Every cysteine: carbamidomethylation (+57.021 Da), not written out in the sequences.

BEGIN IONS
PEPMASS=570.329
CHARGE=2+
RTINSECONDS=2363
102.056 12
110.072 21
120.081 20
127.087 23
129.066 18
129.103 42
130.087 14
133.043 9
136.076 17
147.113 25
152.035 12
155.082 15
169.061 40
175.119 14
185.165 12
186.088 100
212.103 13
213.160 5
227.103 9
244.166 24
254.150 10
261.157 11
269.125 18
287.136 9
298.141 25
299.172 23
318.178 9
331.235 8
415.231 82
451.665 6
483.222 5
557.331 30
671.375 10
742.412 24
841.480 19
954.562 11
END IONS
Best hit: GQLVANPEALK
Assignment confidence: very high, 99%
Intensity explained: 57%
Bonds covered: 7 of 10
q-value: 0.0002
Taxon: Equus caballus
Order not shown by the fragments: G1-Q2, P7-E8, A9-L10
Assigned peaks: 102.06 (E immonium); 129.10 (y1-18); 130.09 (y1-17); 147.11 (y1); 169.06 (b2-17); 185.17 (internal LV-28); 186.09 (b2); 212.10 (internal NP); 213.16 (internal LV); 227.10 (internal PE); 298.14 (internal PEA); 299.17 (b3); 331.24 (y3); 557.33 (y5); 671.38 (y6); 742.41 (y7); 841.48 (y8); 954.56 (y9)

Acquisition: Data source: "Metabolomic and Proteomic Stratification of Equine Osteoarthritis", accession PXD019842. The sample is from Equus caballus. Synovial fluid from horses with varying osteoarthritis severity was analysed by label-free proteomics, both native and after ProteoMiner depletion. The study aims to find protein markers that stratify osteoarthritis severity. Recorded for this sample: material: synovial fluid; extract: ProteoMiner depleted. The proteins had been digested by trypsin. MS instrument: Q Exactive.